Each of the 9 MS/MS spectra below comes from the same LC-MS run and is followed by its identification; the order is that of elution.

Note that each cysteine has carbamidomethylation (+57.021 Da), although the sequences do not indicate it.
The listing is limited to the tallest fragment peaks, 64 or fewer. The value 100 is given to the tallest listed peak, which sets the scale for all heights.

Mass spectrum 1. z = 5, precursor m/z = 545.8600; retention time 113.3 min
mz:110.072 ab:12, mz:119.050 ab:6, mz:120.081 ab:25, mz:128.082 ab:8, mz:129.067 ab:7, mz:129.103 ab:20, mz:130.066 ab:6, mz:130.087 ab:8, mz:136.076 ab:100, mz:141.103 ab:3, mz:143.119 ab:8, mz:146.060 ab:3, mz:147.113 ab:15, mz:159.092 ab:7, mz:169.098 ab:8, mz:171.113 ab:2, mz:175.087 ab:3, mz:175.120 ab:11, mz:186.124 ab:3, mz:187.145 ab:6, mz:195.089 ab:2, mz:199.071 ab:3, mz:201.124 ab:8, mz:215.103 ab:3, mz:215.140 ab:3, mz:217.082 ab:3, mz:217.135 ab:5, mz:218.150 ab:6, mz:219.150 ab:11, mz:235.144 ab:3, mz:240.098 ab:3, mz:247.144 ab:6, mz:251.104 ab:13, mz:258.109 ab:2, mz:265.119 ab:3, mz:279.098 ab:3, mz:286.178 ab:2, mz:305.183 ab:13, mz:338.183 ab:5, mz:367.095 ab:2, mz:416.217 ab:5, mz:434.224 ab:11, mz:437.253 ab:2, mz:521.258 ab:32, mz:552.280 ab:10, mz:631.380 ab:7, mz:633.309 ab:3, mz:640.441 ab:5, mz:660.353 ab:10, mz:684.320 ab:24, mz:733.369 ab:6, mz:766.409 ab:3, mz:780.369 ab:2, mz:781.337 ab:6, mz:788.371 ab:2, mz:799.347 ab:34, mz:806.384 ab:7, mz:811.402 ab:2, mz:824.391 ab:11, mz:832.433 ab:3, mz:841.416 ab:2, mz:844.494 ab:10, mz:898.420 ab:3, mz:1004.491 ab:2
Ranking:
  HGKPTDSTPATWKQEYVDYSESAK (90%)
PTMs: none; Formula: C120H177N31O42; Bonds covered: 10 of 23
Assigned peaks: imm. H 110.072 | y1-H2O 129.103 | y1-NH3 130.087 | imm. Y 136.076 | int PA-CO 141.103 | y1 147.113 | imm. W 159.092 | int PA 169.098 | int GK 186.124 | b2 195.089 | int TD-H2O 199.071 | y2-NH3 201.124 | int VD 215.103 | int TD 217.082 | y2 218.150 | int QE-H2O 240.098 | int YS 251.104 | int QE 258.109 | int DY 279.098 | y3 305.183 | y4-H2O 416.217 | y4 434.224 | y5 521.258 | y6 684.320 | y7-H2O 781.337 | y7 799.347 | b8-H2O 806.384 | b8 824.391 | y8 898.420

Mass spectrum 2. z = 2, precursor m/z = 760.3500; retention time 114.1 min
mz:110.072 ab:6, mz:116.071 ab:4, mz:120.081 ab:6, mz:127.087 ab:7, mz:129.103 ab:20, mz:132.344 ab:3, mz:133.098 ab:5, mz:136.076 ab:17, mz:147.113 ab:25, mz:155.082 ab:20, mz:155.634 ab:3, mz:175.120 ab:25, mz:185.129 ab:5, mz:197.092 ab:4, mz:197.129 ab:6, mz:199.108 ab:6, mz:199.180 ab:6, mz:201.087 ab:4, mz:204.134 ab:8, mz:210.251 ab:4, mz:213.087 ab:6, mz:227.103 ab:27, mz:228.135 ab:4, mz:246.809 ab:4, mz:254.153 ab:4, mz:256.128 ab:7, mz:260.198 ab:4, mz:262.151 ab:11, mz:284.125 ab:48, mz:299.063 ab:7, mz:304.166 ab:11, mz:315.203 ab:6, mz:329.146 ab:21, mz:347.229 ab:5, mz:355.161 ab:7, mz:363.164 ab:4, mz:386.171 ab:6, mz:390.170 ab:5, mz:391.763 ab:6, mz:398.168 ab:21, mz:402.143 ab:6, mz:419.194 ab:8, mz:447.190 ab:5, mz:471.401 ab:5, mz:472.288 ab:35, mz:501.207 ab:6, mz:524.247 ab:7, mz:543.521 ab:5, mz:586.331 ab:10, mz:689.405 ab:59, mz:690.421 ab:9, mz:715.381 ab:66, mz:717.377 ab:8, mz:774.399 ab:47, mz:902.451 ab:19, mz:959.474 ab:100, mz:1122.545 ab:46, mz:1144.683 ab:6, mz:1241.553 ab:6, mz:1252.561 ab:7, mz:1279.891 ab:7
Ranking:
  [Carbamyl]-AGPEYGQGMNPISR (99%)
PTMs: carbamylation on the N-terminus; Formula: C63H98N20O22S; Bonds covered: 9 of 13
Assigned peaks: imm. Y 136.076 | y1 175.120 | y2 262.151 | int GPE 284.125 | int PEY 390.170 | b4 398.168 | int GPEY 447.190 | y4 472.288 | y5 586.331 | y6 717.377 | y7 774.399 | y8 902.451 | y9 959.474 | y10 1122.545

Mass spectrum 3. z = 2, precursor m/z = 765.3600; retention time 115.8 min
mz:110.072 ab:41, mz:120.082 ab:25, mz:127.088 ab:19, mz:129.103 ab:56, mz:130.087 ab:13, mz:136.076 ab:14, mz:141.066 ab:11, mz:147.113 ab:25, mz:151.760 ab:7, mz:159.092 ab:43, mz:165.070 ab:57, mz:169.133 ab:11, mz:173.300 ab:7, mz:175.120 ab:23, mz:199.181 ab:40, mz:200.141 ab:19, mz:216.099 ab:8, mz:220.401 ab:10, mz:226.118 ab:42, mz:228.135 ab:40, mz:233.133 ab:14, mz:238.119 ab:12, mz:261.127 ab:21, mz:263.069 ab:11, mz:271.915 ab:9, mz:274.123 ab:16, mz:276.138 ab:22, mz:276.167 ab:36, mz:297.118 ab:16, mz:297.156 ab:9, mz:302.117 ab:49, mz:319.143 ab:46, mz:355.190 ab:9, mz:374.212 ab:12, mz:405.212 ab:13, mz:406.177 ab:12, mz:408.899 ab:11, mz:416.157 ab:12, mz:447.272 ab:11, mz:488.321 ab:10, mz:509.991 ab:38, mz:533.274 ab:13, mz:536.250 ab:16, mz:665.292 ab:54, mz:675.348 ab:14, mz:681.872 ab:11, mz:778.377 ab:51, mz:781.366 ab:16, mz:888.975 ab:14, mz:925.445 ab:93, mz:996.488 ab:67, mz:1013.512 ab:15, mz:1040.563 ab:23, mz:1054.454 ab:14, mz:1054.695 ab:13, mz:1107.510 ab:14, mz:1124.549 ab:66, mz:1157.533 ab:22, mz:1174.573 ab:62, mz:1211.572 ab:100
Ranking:
  [Carbamyl]-M[Oxidation]KSQAFIEMETR (98%)
PTMs: carbamylation on the N-terminus and oxidation on M1; Formula: C63H104N18O22S2; Bonds covered: 10 of 11
Assigned peaks: imm. F 120.082 | y1 175.120 | int SQ 216.099 | y2 276.167 | b2-NH3 302.117 | b2 319.143 | y3 405.212 | b3 406.177 | y4 536.250 | y5 665.292 | y6 778.377 | y7 925.445 | y8 996.488 | b9-H2O 1107.510 | y9 1124.549 | y10 1211.572

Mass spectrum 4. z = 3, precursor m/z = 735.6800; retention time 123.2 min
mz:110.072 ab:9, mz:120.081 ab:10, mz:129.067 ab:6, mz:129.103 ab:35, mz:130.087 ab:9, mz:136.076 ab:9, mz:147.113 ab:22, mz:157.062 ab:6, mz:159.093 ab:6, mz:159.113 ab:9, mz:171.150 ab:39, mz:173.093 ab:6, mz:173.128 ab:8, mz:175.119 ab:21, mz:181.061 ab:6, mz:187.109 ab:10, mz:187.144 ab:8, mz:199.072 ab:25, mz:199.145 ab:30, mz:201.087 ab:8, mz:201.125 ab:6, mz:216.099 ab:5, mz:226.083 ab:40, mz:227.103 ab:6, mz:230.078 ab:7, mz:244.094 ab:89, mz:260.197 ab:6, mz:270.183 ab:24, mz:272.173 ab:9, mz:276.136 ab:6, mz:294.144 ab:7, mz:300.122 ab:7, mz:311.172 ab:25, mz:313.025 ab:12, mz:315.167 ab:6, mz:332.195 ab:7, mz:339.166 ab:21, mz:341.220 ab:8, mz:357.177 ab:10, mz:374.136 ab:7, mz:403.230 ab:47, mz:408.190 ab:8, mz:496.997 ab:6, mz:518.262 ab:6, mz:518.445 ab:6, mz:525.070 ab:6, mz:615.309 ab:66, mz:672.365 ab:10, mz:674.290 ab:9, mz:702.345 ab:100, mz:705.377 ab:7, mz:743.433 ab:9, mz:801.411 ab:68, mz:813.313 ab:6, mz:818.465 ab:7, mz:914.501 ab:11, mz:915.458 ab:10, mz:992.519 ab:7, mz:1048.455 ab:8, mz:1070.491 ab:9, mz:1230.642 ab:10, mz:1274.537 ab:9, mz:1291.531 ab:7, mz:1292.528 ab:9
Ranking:
  ENISEWRN[Deamidated]CTIVSPDAGGAK (99%)
PTMs: deamidation on N8; Formula: C92H145N27O34S; Bonds covered: 10 of 19
Assigned peaks: int AG 129.067 | y1-H2O 129.103 | y1-NH3 130.087 | y1 147.113 | imm. W 159.093 | int VS-CO 159.113 | int VS 187.109 | y2-NH3 201.125 | a2 216.099 | b2-H2O 226.083 | b2 244.094 | int SPD 300.122 | y4-NH3 315.167 | y4 332.195 | b3-H2O 339.166 | b3 357.177 | y5 403.230 | y6 518.262 | y7 615.309 | y8 702.345 | y9 801.411 | y10 914.501 | b10 1291.531 | b10 M+1 1292.528

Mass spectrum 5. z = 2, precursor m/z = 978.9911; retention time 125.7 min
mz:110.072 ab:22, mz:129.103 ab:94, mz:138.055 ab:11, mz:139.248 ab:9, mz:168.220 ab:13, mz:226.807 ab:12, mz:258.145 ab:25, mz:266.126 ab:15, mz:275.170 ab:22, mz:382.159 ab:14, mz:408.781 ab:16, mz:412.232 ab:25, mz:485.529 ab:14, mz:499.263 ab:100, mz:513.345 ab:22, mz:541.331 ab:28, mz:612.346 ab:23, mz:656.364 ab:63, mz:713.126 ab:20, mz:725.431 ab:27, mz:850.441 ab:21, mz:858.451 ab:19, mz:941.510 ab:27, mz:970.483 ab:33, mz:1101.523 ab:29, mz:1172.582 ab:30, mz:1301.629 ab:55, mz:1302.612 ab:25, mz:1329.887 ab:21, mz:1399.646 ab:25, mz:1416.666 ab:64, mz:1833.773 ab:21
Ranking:
  KVEALDEACTDLLSHQK (99%)
PTMs: only the fixed ones; Formula: C82H137N23O30S; Bonds covered: 10 of 16
Assigned peaks: imm. H 110.072 | y1-H2O 129.103 | y2-NH3 258.145 | int HQ 266.126 | y2 275.170 | y3 412.232 | y4 499.263 | b5 541.331 | y5 612.346 | b6 656.364 | y6 725.431 | y8 941.510 | p-NH3^2 970.483 | y9 1101.523 | y10 1172.582 | y11 1301.629 | y12 1416.666

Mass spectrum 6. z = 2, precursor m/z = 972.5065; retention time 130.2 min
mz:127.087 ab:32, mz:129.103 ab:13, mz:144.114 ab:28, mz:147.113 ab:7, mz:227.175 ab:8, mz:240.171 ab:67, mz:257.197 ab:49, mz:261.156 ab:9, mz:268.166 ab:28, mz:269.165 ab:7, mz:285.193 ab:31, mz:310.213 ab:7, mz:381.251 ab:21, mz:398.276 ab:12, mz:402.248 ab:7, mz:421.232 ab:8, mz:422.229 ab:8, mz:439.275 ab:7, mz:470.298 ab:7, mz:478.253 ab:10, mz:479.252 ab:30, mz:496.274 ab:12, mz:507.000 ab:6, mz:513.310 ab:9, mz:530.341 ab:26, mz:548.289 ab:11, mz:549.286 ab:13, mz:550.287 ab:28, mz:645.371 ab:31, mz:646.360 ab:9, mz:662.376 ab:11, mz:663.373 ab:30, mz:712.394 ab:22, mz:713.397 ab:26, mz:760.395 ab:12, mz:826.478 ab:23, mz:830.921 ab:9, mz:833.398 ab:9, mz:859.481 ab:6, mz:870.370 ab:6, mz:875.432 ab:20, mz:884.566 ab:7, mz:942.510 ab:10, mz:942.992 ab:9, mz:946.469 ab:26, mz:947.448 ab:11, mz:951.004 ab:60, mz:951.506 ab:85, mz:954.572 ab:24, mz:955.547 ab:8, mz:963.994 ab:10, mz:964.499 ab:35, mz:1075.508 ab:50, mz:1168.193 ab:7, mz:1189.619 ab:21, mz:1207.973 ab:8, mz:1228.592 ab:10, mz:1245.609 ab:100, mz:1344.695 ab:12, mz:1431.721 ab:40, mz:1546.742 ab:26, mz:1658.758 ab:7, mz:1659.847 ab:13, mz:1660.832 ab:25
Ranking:
  [Carbamyl]-KILDSVGIEADDDRLNK (99%)
PTMs: carbamylation on the N-terminus; Formula: C81H138N24O31; Bonds covered: 13 of 16
Assigned peaks: y1-H2O 129.103 | a1 144.114 | y1 147.113 | int IL 227.175 | a2 257.197 | y2 261.156 | b2-NH3 268.166 | b2 285.193 | b3-NH3 381.251 | b3 398.276 | b4-NH3 496.274 | b4 513.310 | y4 530.341 | y5 645.371 | y6 760.395 | y7 875.432 | y8 946.469 | p-NH3^2 963.994 | y9 1075.508 | y11-NH3 1228.592 | y11 1245.609 | y12 1344.695 | y13 1431.721 | y14 1546.742 | y15 1659.847

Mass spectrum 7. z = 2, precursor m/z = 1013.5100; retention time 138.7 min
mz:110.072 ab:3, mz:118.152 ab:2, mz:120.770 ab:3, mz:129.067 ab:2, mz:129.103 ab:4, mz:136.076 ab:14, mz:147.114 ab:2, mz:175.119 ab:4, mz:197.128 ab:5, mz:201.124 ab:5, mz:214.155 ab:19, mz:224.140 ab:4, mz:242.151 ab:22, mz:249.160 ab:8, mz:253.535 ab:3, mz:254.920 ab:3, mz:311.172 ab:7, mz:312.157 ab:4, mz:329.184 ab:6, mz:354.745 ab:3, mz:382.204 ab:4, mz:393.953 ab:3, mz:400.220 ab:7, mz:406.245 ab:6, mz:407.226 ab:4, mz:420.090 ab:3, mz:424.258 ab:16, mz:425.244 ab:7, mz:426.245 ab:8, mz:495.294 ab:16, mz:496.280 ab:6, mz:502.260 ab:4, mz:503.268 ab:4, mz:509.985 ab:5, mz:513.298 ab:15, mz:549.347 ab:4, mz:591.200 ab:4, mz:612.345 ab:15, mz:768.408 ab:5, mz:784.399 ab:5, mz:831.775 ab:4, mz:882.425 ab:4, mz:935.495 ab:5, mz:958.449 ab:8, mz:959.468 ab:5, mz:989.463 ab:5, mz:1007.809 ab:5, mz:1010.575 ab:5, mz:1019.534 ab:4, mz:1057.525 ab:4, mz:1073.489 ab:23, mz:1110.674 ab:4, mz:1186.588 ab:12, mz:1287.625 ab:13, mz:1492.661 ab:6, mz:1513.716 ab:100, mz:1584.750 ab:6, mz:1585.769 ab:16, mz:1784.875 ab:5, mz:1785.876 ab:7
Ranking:
  QISLAPETLDSSGDVSPGPR (99%)
PTMs: none; Formula: C85H140N24O33; Bonds covered: 13 of 19
Assigned peaks: y1 175.119 | int IS 201.124 | a2 214.155 | b2-H2O 224.140 | b2 242.151 | b3-H2O 311.172 | b3-NH3 312.157 | b3 329.184 | b4-H2O 424.258 | b4-NH3 425.244 | y4 426.245 | b5-H2O 495.294 | b5-NH3 496.280 | b5 513.298 | y6 612.345 | y8 784.399 | y10 958.449 | y11 1073.489 | y12 1186.588 | y13 1287.625 | b15 1513.716 | y16 1584.750 | y18 1784.875 | y18 M+1 1785.876

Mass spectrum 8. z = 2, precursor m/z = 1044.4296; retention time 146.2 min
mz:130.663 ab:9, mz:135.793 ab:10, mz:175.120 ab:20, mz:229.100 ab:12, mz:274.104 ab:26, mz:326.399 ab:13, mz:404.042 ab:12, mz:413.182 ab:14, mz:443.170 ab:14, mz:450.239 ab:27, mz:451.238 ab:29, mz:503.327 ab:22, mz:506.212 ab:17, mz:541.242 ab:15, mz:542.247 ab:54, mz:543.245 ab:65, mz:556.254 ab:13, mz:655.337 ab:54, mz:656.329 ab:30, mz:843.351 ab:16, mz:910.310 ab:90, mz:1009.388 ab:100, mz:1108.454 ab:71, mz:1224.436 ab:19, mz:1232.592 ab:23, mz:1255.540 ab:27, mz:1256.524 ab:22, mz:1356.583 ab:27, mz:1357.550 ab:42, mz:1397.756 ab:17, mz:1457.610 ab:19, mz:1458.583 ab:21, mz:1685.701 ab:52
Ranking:
  SADEPMTTFVVCN[Deamidated]ECGNR (95%)
PTMs: deamidation on N13; Formula: C83H130N24O33S3; Bonds covered: 10 of 17
Assigned peaks: y1 175.120 | int PM 229.100 | b3 274.104 | y4 506.212 | y14^2 843.351 | y7 910.310 | y8 1009.388 | y9 1108.454 | y10 1255.540 | y11 1356.583 | y12 1457.610 | y14 1685.701

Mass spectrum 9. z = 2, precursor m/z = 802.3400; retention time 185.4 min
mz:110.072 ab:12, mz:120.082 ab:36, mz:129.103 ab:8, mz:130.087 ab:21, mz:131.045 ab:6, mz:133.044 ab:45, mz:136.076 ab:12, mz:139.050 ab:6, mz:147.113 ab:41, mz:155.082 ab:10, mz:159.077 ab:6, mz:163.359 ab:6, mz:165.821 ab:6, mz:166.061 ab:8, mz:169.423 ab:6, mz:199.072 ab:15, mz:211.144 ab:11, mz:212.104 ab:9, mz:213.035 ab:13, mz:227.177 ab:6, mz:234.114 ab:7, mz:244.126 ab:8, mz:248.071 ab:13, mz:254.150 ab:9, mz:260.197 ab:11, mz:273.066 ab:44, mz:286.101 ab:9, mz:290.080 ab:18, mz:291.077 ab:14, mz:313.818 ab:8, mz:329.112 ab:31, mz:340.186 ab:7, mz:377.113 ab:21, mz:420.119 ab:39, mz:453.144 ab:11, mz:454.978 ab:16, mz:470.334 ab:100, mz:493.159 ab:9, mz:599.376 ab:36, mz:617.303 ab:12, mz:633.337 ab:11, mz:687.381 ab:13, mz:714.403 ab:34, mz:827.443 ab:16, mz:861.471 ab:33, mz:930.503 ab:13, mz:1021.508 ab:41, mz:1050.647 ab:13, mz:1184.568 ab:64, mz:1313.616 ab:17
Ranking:
  [Carbamyl]-SCEYCFDEPLLK (99%)
PTMs: carbamylation on the N-terminus; Formula: C69H102N16O24S2; Bonds covered: 10 of 11
Assigned peaks: imm. F 120.082 | y1-H2O 129.103 | y1-NH3 130.087 | b1 131.045 | imm. C(cam) 133.044 | imm. Y 136.076 | y1 147.113 | int PL 211.144 | int LL 227.177 | y2 260.197 | b2-H2O 273.066 | int CE 290.080 | b2 291.077 | int EPL 340.186 | b3 420.119 | int CEY 453.144 | y4 470.334 | y5 599.376 | y6 714.403 | y7 861.471 | y8 1021.508 | y9 1184.568 | y10 1313.616

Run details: The sample under study is from Homo sapiens. Conditions of this sample: strain: HEK293T; material: cells; method: Q Exactive, data-dependent MS/MS. Cleaved with trypsin. Precursor fragmentation: HCD.